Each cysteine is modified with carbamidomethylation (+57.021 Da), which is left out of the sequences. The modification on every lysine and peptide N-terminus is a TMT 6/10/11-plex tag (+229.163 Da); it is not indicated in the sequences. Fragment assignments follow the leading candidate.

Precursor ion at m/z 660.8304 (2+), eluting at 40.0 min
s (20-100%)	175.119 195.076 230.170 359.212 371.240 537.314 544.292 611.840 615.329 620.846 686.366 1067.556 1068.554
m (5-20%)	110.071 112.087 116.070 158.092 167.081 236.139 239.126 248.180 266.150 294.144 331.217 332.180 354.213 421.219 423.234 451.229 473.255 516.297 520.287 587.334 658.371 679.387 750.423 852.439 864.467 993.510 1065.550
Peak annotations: y1 (175.119), y3 (371.240), b1 (359.212), b2 (473.255), b3 (544.292), b4 (615.329), b5 (686.366), y1-NH3 (158.092), y3-NH3 (354.213), y5-H3PO4 (537.314), y7-H3PO4 (679.387), y8-H3PO4 (750.423), y9-H3PO4 (864.467), b7-H3PO4 (852.439), a1 (331.217), a3 (516.297), a4 (587.334), a5 (658.371), prec-H3PO4++ (611.840), Imm-R-NH3 (112.087), tag ion (230.170)
Candidate peptides:
* ENAAAPS(+79.97)PVR (99%)
Modifications: phosphorylation on S7 | Monoisotopic mass: 1319.6438 Da | Precursor error: +1.9 ppm | Share of listed intensity explained: 67% | Bond coverage: 7 of 9 | Source protein: Paralemmin-1 (PALM, O75781) | Taxon: Homo sapiens | Precursor neutral mass: 1319.646 Da | Stretches of unproven order: P6-S7, P8-V9

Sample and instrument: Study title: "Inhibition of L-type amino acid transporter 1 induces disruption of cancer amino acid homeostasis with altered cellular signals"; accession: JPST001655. Organism(s): Homo sapiens. Tryptic phosphopeptides enriched by Fe(III)-IMAC, TMT 10-plex labeled, mixed, high pH C18 fractionated; nano LC-MS/MS on Q Exactive, MS2-based TMT quantitation. Recorded for this sample: material: biliary tract cancer cells; strain: KKU-100; time: 15 min; extract: Fe(III)-IMAC phosphopeptide enrichment. Proteins were digested with trypsin. Measured on Q Exactive.